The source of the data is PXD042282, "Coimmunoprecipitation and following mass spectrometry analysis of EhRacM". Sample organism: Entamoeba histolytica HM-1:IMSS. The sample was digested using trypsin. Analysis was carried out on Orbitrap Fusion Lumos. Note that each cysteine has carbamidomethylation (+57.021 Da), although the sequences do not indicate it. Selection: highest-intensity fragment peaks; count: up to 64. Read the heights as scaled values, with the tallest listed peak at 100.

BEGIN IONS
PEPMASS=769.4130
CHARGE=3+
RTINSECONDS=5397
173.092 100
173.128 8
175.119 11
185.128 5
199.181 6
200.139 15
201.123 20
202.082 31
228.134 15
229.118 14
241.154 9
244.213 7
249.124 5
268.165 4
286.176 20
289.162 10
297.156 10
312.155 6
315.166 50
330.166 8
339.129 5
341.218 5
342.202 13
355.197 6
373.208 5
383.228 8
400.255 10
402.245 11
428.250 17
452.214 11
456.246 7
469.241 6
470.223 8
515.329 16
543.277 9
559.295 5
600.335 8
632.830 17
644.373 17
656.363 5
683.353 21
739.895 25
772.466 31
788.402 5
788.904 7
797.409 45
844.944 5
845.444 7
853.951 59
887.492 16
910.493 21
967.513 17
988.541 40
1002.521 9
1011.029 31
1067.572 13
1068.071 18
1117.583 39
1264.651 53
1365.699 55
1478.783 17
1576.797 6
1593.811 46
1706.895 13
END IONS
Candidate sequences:
#1 TALSNLIDLTFETDKELLNR (prob. 99%)
Modified residues: none
Chemical formula: C101H168N26O35
Calculated mass: 2305.2165 Da
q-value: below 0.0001
Observed mass: 2305.217 Da
Annotation: y1 175.119, y2 289.162, y3 402.245, y4 515.329, y5 644.373, y6 772.466, y7 887.492, y8 988.541, y9 1117.583, y9(2+) 559.295, y10 1264.651, y10(2+) 632.830, y11 1365.699, y11(2+) 683.353, y12 1478.783, y12(2+) 739.895, y13 1593.811, y13(2+) 797.409, y14 1706.895, y14(2+) 853.951, y15(2+) 910.493, y16(2+) 967.513, y17(2+) 1011.029, y18(2+) 1067.572, b2 173.092, b3 286.176, b4 373.208, b6 600.335, y13-NH3 1576.797, y13-H2O(2+) 788.402, y14-H2O(2+) 844.944, y14-NH3(2+) 845.444, y17-NH3(2+) 1002.521, b3-H2O 268.165, b4-H2O 355.197, b5-H2O 469.241, b5-NH3 470.223, internal-LS-CO 173.128, internal-AL 185.128, internal-NL-CO 200.139, internal-LS 201.123, internal-SN 202.082, internal-NL 228.134, internal-ID 229.118, internal-TF 249.124, internal-LSN-H2O 297.156, internal-DLT-H2O 312.155, internal-LSN 315.166, internal-DLT 330.166, internal-NLI 341.218, internal-LID 342.202, internal-LSNL 428.250, internal-NLID 456.246, y13-H2O(2+) M+1 788.904, y18(2+) M+1 1068.071